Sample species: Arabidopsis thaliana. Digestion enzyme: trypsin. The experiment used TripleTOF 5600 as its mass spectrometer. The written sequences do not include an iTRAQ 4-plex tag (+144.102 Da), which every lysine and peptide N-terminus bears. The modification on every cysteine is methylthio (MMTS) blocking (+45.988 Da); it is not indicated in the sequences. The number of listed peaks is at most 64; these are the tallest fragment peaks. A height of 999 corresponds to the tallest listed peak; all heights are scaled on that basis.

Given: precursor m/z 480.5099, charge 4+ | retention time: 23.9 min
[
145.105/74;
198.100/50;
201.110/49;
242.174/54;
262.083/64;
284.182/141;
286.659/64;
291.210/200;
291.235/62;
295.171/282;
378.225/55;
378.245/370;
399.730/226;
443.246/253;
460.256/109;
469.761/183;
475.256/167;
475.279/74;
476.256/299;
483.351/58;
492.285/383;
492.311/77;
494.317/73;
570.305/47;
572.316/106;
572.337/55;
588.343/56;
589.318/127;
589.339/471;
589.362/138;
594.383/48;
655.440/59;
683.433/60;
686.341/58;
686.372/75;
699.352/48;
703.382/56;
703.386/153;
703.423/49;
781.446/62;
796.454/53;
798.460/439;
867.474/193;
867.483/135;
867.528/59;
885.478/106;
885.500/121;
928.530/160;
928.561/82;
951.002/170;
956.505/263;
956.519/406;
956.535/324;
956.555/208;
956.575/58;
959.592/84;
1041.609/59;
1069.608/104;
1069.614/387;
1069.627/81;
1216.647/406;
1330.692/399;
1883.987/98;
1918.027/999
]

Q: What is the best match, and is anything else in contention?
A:
#1 RPITADSALM[+15.9949]NPNSK | 99%

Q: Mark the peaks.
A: {"y1": 291.210, "y2": 378.245, "y3": 492.285, "y4": 589.339, "y4^2": 295.171, "y5": 703.386, "b5": 683.433, "b6": 798.460, "b6^2": 399.730, "b7": 885.500, "b7^2": 443.246, "b8": 956.535, "b9": 1069.614, "b10": 1216.647, "b11": 1330.692, "y3-17": 475.256, "y4-17": 572.316, "y4-17^2": 286.659, "y5-17": 686.372, "b3-17": 494.317, "b4-18": 594.383, "b6-17": 781.446, "b7-18": 867.483, "b8-18^2": 469.761, "a3": 483.351, "a5": 655.440, "a8": 928.530, "precursor-17^4": 476.256, "internal M[+15.9949]N": 262.083}

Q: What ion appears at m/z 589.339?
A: At m/z 589.339: y4, corresponding to the last 4 residues (PNSK), charge 1+.

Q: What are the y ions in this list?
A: y1, y2, y3, y4 and y5.

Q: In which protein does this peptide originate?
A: Clathrin heavy chain 2 (CHC2, Q0WLB5), residues 64 to 78.

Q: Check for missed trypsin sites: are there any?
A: Missed cleavages: none.